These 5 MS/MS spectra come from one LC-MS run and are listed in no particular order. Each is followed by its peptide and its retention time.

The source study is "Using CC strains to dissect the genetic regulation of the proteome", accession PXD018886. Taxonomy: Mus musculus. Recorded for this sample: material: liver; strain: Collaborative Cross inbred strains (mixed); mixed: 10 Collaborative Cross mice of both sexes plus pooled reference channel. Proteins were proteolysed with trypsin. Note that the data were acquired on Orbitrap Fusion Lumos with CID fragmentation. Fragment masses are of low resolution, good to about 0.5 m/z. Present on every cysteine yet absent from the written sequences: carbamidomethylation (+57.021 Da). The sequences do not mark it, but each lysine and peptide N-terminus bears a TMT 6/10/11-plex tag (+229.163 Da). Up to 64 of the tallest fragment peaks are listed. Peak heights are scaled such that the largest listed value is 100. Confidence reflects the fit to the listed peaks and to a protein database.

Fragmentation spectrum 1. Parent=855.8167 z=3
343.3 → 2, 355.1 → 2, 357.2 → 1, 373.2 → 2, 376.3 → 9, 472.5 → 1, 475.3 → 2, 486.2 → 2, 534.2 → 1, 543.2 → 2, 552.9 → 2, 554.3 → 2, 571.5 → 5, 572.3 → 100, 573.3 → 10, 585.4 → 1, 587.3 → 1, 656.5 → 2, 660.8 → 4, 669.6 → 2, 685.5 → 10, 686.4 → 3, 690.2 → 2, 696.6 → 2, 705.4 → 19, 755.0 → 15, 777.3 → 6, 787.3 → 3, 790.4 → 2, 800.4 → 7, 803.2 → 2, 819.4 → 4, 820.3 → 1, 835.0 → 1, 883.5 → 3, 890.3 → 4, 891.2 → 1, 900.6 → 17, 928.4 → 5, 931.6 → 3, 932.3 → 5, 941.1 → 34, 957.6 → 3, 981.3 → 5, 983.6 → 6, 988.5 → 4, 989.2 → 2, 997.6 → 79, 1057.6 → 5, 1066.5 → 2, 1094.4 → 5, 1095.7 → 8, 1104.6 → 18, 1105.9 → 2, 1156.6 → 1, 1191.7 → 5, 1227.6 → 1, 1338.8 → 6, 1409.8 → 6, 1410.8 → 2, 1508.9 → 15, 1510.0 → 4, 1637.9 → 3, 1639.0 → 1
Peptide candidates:
1. LTNQTLGFSFAVEQDIPVK (99%)
Peaks accounted for:
  572.3 y3
  997.6 b16++
  705.4 b11++
  1104.6 b8
  900.6 b6
  755.0 b12++
  1508.9 b12
  573.3 y3 M+1
  685.5 y4
  376.3 y1
  1095.7 b18++
  800.4 y5
  1409.8 b11
  1338.8 b10
  1191.7 b9
  928.4 y6
  1057.6 y7
  988.5 b16-H2O++
  819.4 b13++
  890.3 y14++
  1510.0 b12 M+1
  660.8 b10-H2O++
  1637.9 b13
  957.6 b7
  931.6 y15-H2O++
  787.3 b5
  1410.8 b11 M+1
  1639.0 b13 M+1
Recorded at 134.8 min

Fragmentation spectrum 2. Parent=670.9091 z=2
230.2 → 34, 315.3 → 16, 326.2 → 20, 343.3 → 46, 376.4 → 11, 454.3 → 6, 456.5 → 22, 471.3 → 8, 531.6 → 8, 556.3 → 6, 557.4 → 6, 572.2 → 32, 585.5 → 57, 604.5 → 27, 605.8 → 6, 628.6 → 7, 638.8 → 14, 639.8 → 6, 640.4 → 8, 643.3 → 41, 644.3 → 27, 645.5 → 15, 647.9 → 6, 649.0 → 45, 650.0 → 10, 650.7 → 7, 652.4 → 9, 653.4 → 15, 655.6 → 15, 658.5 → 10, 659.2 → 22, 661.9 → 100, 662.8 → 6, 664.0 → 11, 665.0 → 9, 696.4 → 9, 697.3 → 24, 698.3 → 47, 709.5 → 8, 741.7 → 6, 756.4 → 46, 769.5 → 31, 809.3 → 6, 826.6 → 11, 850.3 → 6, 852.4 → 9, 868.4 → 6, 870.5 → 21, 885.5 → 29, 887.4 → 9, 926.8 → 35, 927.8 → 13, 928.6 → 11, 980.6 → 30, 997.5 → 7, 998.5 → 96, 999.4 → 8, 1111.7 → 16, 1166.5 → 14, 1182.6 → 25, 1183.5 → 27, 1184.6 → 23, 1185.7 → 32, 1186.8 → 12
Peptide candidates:
1. LLELATQPAR (99%)
Peaks accounted for:
  661.9 precursor-H2O++
  998.5 y9
  585.5 b3
  698.3 b4
  756.4 y7
  343.3 b1 or y3
  643.3 y6
  572.2 y5
  769.5 b5
  980.6 b7-H2O
  885.5 y8
  456.5 b2
  870.5 b6
  326.2 y3-NH3
  315.3 a1
  1166.5 b9
  852.4 b6-H2O
  999.4 y9 M+1
  471.3 y4
  454.3 y4-NH3
  868.4 y8-NH3
Recorded at 51.7 min

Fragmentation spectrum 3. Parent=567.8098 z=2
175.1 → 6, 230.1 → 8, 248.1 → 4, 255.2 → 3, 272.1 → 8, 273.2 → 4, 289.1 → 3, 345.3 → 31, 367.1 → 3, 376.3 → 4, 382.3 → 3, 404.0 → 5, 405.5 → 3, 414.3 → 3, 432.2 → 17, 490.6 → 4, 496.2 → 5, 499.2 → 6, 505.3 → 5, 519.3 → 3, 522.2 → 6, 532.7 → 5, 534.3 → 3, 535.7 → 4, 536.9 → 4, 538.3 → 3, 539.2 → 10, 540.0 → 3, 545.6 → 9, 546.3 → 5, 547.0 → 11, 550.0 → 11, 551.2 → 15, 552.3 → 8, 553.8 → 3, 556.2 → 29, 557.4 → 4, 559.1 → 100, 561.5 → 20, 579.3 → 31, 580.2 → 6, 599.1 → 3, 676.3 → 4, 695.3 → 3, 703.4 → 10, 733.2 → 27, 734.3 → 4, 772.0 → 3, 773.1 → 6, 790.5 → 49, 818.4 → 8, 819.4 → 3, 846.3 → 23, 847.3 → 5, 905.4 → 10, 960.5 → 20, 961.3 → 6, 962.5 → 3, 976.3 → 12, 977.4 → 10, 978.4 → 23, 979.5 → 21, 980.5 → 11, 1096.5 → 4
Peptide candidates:
1. DSFPGLNR (99%)
Peaks accounted for:
  559.1 precursor-H2O++
  790.5 y7
  345.3 b1
  579.3 b3
  556.2 y5
  733.2 b5
  846.3 b6
  960.5 b7
  432.2 b2
  551.2 a3
  539.2 y5-NH3
  703.4 y6
  818.4 a6
  230.1 y4++
  272.1 y2-NH3
  961.3 b7 M+1
  580.2 b3 M+1
  175.1 y1
  847.3 b6 M+1
  557.4 y5 M+1
  676.3 b4
  734.3 b5 M+1
  289.1 y2
  414.3 b2-H2O
  538.3 y5-H2O
Recorded at 20.5 min

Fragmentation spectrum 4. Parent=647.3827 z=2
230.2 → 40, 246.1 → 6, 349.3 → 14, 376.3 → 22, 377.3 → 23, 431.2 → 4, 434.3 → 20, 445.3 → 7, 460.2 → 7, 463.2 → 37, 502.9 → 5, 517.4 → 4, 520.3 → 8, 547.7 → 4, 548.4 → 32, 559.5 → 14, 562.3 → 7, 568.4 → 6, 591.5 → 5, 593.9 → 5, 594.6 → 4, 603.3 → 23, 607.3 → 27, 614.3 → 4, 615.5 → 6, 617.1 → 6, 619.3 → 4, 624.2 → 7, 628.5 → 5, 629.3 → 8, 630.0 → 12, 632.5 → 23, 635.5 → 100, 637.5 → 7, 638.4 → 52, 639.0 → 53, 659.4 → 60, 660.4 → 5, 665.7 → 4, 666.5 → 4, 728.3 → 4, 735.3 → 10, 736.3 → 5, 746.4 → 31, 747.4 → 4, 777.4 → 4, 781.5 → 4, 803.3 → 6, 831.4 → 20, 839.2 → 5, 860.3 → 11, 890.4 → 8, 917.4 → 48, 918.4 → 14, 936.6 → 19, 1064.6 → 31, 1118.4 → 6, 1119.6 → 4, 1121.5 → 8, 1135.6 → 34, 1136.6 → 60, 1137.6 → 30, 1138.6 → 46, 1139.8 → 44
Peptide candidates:
1. FGNSPVSK (99%)
Peaks accounted for:
  635.5 b4
  659.4 y4
  638.4 precursor-H2O++
  917.4 y7
  463.2 y2
  548.4 b3
  746.4 y5
  607.3 a4
  377.3 b1
  376.3 y1
  831.4 b6
  434.3 b2
  349.3 a1
  860.3 y6
  520.3 a3
  562.3 y3
  445.3 y2-H2O
  660.4 y4 M+1
  747.4 y5 M+1
Recorded at 21.4 min

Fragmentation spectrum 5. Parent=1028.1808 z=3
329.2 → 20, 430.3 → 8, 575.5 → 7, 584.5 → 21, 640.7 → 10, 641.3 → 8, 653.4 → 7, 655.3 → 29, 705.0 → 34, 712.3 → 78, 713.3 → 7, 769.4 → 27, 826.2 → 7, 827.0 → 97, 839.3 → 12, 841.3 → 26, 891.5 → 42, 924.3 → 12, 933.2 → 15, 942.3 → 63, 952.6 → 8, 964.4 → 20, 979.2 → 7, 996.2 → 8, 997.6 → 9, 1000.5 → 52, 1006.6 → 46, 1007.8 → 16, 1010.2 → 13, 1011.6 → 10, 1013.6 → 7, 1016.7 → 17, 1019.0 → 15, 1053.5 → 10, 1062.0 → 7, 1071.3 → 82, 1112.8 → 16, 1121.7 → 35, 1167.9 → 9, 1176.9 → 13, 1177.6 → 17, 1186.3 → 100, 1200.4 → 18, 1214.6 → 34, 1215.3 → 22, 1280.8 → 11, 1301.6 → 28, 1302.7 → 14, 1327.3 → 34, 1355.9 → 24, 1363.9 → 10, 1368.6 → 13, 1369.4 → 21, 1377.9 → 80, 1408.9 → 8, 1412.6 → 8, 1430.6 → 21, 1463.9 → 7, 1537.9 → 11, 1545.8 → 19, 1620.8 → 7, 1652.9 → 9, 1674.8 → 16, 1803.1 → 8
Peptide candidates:
1. ARPVWITNLQEDETEETEGPQTPGR (99%)
Peaks accounted for:
  1186.3 b18++
  827.0 b12++
  1071.3 b16++ or y10
  1377.9 b22++
  712.3 y7
  942.3 y9 or b14++
  1006.6 b15++
  891.5 b13++
  1121.7 b17++
  1327.3 b21++
  1214.6 b19++
  705.0 b10++
  655.3 y6
  1301.6 y12
  769.4 b11++
  841.3 y8
  584.5 b8++
  1430.6 y13
  329.2 y3
  1545.8 y14
  1200.4 y11
  1674.8 y15
  1112.8 b17-H2O++
  933.2 b14-H2O++
  1302.7 y12 M+1
  1368.6 b22-H2O++
  839.3 b5
  1280.8 b9
  1537.9 b11
  640.7 b9++
  1053.5 b7 or y10-H2O
  997.6 b15-H2O++
  1167.9 b8
  1652.9 b12
  430.3 y4
  952.6 b6
  1412.6 y13-H2O
  1408.9 b10
  1062.0 b16-H2O++
  713.3 y7 M+1
  653.4 b4
Recorded at 55.5 min